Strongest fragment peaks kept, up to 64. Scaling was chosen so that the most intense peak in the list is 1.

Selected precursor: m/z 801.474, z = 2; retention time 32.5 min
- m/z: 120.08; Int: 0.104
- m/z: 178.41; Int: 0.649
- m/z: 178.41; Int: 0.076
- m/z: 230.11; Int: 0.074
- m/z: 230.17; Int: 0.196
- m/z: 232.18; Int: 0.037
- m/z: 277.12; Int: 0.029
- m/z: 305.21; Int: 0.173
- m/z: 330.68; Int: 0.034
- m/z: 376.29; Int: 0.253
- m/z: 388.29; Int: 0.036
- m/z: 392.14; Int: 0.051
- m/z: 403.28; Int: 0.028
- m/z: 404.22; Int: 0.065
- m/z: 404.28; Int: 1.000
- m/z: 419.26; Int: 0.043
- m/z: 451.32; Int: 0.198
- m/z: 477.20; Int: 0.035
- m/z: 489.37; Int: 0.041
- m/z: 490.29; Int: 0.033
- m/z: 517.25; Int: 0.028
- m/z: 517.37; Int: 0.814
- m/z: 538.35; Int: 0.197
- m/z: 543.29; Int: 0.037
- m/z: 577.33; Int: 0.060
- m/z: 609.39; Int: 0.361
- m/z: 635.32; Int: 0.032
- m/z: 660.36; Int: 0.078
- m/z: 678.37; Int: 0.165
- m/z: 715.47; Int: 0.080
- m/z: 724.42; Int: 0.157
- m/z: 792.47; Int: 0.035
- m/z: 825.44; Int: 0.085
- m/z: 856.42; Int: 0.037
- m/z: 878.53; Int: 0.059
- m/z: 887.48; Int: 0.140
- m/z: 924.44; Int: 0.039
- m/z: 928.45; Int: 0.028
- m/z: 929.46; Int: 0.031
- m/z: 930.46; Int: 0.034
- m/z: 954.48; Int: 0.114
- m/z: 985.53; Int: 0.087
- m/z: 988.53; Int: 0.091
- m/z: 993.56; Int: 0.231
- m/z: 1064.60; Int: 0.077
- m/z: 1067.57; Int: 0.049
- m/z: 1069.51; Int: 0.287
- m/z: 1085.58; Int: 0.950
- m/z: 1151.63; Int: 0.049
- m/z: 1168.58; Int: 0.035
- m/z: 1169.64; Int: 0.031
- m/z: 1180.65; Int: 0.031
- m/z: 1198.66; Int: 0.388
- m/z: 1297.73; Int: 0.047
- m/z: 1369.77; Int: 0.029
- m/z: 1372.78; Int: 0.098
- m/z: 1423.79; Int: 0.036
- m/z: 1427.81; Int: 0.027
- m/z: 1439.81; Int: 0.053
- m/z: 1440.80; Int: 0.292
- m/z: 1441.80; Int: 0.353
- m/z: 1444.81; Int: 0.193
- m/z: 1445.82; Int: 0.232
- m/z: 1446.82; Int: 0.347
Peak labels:
* 451.32 = y1
* 538.35 = y2
* 609.39 = y3
* 724.42 = y4
* 887.48 = y5
* 988.53 = y6
* 1085.58 = y7
* 543.29 = y7(2+)
* 1198.66 = y8
* 404.28 = b1
* 517.37 = b2
* 715.47 = b4
* 878.53 = b5
* 993.56 = b6
* 1064.60 = b7
* 1151.63 = b8
* 1067.57 = y7-18
* 1180.65 = y8-18
* 376.29 = a1
* 489.37 = a2
* 792.47 = p-18(2+)
* 477.20 = PTYD internal
* 305.21 = intact tag
Top hit: (+304.21)-VLPTYDASK(+304.21) - very strong, 99%
Modified residues: a TMTpro tag on the N-terminus and a TMTpro tag on K9
Calculated mass: 1600.9322 Da
Explained intensity: 56%
Backbone bonds with an ion: 8 of 8
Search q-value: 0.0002
Protein: Filamin-B (FLNB, O75369)
Protein positions: 1511-1519
Protein's organism: Homo sapiens
Observed mass: 1600.933 Da
Order not shown by the fragments: none

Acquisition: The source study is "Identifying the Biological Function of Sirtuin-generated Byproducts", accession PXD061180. Sampled organism(s): Homo sapiens. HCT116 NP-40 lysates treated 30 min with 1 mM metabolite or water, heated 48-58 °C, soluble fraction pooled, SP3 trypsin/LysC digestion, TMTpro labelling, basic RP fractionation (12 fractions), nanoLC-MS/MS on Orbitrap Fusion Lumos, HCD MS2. The sample: strain: HCT116; material: cell lysate; extract: soluble fraction after 48-58 °C heat gradient; multiplexed treatments: water control, O-acetyl-ADP-ribose, ADP-ribose, nicotinamide, NAD, AMP (1 mM each). The proteins had been digested by trypsin. Fragmentation: HCD; instrument: Orbitrap Fusion Lumos.